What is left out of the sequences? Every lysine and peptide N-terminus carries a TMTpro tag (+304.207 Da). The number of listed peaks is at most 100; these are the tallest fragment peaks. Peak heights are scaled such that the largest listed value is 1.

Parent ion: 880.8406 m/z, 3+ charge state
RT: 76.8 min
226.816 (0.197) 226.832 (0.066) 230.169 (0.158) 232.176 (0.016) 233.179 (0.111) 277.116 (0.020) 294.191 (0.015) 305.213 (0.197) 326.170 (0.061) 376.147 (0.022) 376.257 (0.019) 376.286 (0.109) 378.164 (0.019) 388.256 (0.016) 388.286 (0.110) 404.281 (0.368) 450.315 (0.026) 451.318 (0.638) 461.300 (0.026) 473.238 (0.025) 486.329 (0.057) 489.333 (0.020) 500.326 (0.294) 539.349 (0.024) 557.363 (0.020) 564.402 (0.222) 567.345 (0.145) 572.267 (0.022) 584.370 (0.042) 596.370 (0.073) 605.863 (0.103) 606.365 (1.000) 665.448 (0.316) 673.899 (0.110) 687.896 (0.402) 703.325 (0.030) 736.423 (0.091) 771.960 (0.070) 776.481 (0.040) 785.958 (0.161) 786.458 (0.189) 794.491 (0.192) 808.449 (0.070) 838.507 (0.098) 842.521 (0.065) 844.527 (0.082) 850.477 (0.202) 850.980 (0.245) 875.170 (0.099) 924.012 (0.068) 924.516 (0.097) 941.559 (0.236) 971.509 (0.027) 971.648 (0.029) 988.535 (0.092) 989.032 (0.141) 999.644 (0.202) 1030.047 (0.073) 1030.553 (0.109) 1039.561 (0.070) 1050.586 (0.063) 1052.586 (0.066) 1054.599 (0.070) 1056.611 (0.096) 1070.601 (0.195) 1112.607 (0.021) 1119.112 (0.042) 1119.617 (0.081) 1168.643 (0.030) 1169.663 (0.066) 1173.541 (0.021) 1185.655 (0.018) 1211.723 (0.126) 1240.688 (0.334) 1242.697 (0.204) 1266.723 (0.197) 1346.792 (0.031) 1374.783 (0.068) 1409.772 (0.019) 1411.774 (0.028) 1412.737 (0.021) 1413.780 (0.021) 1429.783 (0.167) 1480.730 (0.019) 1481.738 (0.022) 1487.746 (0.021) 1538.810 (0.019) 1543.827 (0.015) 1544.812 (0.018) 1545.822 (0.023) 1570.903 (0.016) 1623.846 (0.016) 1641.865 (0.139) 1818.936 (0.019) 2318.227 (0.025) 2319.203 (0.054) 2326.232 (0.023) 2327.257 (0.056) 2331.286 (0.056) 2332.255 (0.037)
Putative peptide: VYKPDYPVEFETIK
P(correct): 99%
Mods: only the fixed ones
Bond coverage: 13 of 13
Source protein: KAP NTPase domain-containing protein (Bd0194, Q6MR98)
Location: 623-636
Organism: Bdellovibrio bacteriovorus
Order not shown by the fragments: none
Annotated peaks: 277.116 = internal EF; 305.213 = whole tag; 326.170 = internal PVE; 376.147 = internal PDY; 376.286 = a1; 378.164 = internal FET; 404.281 = b1; 451.318 = y1; 473.238 = internal PVEF; 500.326 = b3²⁺; 539.349 = a2; 564.402 = y2; 567.345 = b2; 572.267 = internal PDYPV; 596.370 = internal YK; 606.365 = b5²⁺; 665.448 = y3; 687.896 = b6²⁺; 703.325 = internal PVEFET; 736.423 = b7²⁺; 776.481 = y4-H2O; 785.958 = b8²⁺; 786.458 = b8²⁺ isotope; 794.491 = y4; 808.449 = internal YKPD; 850.477 = b9²⁺; 850.980 = b9²⁺ isotope; 875.170 = precursor-NH3³⁺; 924.012 = b10²⁺; 924.516 = b10²⁺ isotope; 941.559 = y5; 971.648 = a3; 988.535 = b11²⁺; 989.032 = b11²⁺ isotope; 999.644 = b3; 1030.047 = b12-H2O²⁺; 1030.553 = b12-H2O²⁺ isotope; 1052.586 = y6-H2O; 1070.601 = y6; 1119.112 = y13²⁺; 1119.617 = y13²⁺ isotope; 1169.663 = y7; 1211.723 = b5; 1266.723 = y8; 1346.792 = a6; 1374.783 = b6; 1411.774 = y9-H2O; 1429.783 = y9; 1544.812 = y10; 1545.822 = y10 isotope; 1570.903 = b8; 1623.846 = y11-H2O; 1641.865 = y11

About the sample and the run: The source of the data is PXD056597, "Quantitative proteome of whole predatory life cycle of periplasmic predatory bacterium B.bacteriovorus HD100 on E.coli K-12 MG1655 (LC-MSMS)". Sample species: Bdellovibrio bacteriovorus HD100. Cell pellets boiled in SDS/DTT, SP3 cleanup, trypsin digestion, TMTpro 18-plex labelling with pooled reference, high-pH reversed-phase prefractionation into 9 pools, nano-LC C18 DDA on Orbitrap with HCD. Recorded for this sample: strain: HD100 and K-12 MG1655; material: cell pellet; genotype: wild type; medium: Ca/HEPES buffer. For digestion, trypsin was used. Measured on Orbitrap Fusion Lumos.